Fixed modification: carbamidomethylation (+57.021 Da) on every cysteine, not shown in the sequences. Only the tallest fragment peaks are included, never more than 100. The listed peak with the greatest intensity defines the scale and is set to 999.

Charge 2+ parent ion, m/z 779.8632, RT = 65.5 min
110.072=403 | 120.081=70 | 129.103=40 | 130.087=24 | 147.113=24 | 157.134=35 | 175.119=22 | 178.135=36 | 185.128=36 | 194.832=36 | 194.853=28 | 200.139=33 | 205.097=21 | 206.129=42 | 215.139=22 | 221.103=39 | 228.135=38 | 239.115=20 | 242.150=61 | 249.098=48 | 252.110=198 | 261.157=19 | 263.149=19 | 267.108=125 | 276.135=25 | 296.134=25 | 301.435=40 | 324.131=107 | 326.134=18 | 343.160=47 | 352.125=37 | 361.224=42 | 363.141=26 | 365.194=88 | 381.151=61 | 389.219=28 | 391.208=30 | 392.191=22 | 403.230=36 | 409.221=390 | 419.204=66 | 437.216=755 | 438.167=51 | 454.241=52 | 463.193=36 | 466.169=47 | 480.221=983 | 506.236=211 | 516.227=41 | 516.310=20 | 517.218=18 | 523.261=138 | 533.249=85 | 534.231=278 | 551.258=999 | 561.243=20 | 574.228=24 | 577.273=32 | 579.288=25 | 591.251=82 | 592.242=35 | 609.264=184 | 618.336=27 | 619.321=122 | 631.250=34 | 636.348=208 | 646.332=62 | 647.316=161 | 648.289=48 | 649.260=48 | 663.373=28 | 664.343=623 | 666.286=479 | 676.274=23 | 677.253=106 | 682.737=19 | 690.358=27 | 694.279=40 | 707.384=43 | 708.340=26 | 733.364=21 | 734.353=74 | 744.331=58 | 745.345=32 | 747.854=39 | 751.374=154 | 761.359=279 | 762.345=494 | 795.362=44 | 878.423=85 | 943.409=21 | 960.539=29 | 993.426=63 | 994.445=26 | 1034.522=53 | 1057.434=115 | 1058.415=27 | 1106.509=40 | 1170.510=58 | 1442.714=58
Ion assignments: 175.119 = y(1) +R, 579.288 = y(4) +QEF, 795.362 = y(6) +SE, 1057.434 = y(8) +DM(+15.99), 1170.510 = y(9) +L, 185.128 = b(2) +LA, 242.150 = b(3) +G, 389.219 = b(4) +F, 463.193 = y(7)-NH3++, 993.426 = y(8)-CH4SO, 1106.509 = y(9)-CH4SO, 157.134 = a(2), 361.224 = a(4), 120.081 = Imm-F
Plausible peptides:
#1 LAGFLDM(+15.99)SEQEFR (0.90)
Mods: oxidation on M7
Formula: C68H103N17O23S
Explained intensity: 6%
Protein: Eukaryotic translation initiation factor 3 subunit L (eif3l, Q7T2A5)
Measured neutral mass: 1557.712 Da

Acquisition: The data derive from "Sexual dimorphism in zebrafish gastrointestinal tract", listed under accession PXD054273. The specimen is from Danio rerio. The enzyme used for digestion was trypsin. Fragmentation by HCD; spectra measured on Q Exactive HF.